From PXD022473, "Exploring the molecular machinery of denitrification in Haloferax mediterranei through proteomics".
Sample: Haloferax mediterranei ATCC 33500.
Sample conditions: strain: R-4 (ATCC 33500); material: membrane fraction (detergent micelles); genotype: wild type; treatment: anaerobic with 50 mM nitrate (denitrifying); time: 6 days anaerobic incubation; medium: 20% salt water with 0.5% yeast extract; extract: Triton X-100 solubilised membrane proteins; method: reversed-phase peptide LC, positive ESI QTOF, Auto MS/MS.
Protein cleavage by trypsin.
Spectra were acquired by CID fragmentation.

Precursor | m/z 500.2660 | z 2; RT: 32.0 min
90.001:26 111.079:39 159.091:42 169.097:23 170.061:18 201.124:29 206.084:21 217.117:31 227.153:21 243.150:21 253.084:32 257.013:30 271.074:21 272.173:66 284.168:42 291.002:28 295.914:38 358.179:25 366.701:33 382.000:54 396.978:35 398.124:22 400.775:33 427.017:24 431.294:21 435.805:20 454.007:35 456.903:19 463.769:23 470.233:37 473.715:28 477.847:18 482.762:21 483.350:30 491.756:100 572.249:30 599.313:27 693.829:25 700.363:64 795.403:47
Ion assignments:
- imm W, 159.091
- a2+, 272.173
- y2+, 284.168
- prec-NH3++, 491.756
- y5+, 599.313
- y6+, 700.363
Best match: WLTTVDHK
Match probability: 90%
Modifications: none
Theoretical neutral mass: 998.5185 Da
Error: -1.1 ppm
Backbone bonds with an ion: 3 of 7
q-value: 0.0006
Precursor neutral mass: 998.517 Da